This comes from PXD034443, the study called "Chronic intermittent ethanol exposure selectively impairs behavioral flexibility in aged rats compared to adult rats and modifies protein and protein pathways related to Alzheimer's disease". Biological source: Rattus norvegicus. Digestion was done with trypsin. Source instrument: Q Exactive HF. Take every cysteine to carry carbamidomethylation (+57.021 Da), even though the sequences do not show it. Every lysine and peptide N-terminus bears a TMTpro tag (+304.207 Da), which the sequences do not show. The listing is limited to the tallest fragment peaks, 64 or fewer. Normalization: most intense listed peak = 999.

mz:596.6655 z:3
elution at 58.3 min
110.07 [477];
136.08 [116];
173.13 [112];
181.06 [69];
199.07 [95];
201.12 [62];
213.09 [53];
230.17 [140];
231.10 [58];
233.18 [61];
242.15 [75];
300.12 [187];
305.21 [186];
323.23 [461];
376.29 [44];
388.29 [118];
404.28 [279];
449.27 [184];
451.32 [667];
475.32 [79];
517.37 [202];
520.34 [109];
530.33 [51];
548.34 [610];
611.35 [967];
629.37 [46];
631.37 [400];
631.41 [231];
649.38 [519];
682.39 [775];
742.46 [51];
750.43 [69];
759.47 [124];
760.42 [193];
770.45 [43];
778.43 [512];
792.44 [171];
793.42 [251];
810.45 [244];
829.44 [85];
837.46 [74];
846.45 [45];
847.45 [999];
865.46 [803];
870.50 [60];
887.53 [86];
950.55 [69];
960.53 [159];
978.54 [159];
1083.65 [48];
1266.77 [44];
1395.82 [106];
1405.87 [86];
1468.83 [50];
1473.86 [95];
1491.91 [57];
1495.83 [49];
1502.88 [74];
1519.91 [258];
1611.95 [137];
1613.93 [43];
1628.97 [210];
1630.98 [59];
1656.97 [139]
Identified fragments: 451.32 y1; 611.35 y2; 682.39 y3; 810.45 y4; 449.27 b2; 548.34 b3; 649.38 b4; 778.43 b5; 865.46 b6; 978.54 b7; 792.44 y4-H2O; 793.42 y4-NH3; 530.33 b3-H2O; 631.37 b4-H2O; 760.42 b5-H2O; 847.45 b6-H2O; 960.53 b7-H2O; 520.34 a3; 750.43 a5; 837.46 a6; 950.55 a7; 173.13 internal VT-CO; 201.12 internal VT; 213.09 internal TE-H2O; 231.10 internal TE; 242.15 internal LQ; 305.21 whole tag
Peptide call: GSVTESLQACK
Probability correct: 50%
Next best: GSVTESIQACK (confidence 50%)
These differ only by I and L, which have the same mass.
Precursor neutral mass: 1786.975 Da